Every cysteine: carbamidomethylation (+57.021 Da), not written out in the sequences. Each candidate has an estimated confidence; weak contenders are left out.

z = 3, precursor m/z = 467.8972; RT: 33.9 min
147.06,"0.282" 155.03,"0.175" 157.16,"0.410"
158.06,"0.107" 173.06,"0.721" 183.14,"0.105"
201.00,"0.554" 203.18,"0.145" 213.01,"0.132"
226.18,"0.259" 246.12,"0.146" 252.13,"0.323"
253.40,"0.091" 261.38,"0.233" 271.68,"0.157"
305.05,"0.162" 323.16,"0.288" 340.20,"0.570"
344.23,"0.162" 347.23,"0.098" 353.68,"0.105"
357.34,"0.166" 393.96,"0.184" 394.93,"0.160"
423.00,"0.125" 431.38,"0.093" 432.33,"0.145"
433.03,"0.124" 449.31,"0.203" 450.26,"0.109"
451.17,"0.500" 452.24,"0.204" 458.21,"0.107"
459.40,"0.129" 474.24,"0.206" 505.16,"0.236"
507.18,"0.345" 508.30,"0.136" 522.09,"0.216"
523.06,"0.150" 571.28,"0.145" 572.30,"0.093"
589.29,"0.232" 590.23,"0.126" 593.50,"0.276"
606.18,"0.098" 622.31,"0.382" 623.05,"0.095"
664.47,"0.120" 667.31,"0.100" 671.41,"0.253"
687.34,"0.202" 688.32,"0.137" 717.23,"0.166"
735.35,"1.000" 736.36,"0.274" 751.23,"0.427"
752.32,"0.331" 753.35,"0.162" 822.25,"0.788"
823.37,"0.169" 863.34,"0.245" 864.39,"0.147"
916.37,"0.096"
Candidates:
- HNAQAQYDDIVK, probability 0.99
Modified residues: none | Formula: C60H92N18O21 | Calculated monoisotopic mass: 1400.6684 Da | Matched intensity: 22% | Bonds covered: 7 of 11 | From protein: ATP synthase subunit b (atpF, D6GTQ6) | Location: 90-101 | Species: Filifactor alocis | Residues the ladder does not order: H1-N2, A5-Y7, D9-I10
Peaks accounted for: [(147.06, "y1"), (226.18, "b4++"), (246.12, "y2"), (252.13, "b2"), (305.05, "b3-H2O"), (323.16, "b3"), (451.17, "b4"), (452.24, "b4 13C"), (474.24, "y4"), (505.16, "b5-NH3"), (522.09, "b9++ or b5"), (571.28, "y5-H2O"), (589.29, "y5")]

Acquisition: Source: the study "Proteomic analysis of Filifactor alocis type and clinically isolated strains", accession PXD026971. The sample comes from Filifactor alocis. Conditions of this sample: material: cells; medium: fastidious anaerobe agar; time: 3 days; extract: tryptic digest (PreOmics iST). Digest: trypsin. Fragmentation: HCD; instrument: Orbitrap Fusion. The fragment scans are low resolution (about ±0.5 m/z).